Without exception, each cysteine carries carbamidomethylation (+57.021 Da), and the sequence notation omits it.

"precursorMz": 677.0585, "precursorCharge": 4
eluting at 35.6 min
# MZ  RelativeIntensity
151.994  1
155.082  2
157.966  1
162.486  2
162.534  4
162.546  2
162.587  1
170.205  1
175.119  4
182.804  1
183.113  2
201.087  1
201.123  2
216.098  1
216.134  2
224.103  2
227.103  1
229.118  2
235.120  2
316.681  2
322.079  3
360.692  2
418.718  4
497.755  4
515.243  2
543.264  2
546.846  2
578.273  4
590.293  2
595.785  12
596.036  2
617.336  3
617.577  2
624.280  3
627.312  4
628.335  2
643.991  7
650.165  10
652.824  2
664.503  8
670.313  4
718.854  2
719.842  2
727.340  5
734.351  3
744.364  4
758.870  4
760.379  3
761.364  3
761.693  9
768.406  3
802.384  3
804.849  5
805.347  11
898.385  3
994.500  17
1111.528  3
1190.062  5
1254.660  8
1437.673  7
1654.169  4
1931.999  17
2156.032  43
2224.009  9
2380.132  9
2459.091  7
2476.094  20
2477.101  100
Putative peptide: LDPGS(ph)PEIHNQSPVCPEHNDVKR (moderate) / LDPGSPEIHNQS(ph)PVCPEHNDVKR (very low)
The fragments leave the site open.
Neutral mass: 2704.205 Da
Peaks accounted for, assuming the first:
mz,ion
155.082,int PG
175.119,y1
201.123,a2
216.098,int QS
227.103,int PE
229.118,b2
322.079,int PGS(ph)
497.755,y8++
627.312,y10++
643.991,y16+++
768.406,y6
994.500,y8
1190.062,y21-H3PO4++
1437.673,y12
2156.032,y18
2459.091,y21-H2O
2477.101,y21

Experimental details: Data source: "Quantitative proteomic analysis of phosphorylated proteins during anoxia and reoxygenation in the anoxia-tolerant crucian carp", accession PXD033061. The origin of the sample is Carassius carassius. Conditions of this sample: material: brain; extract: phosphopeptides (TiO2 enrichment). Digestion was done with trypsin. The mass spectrometer used for acquisition was Q Exactive.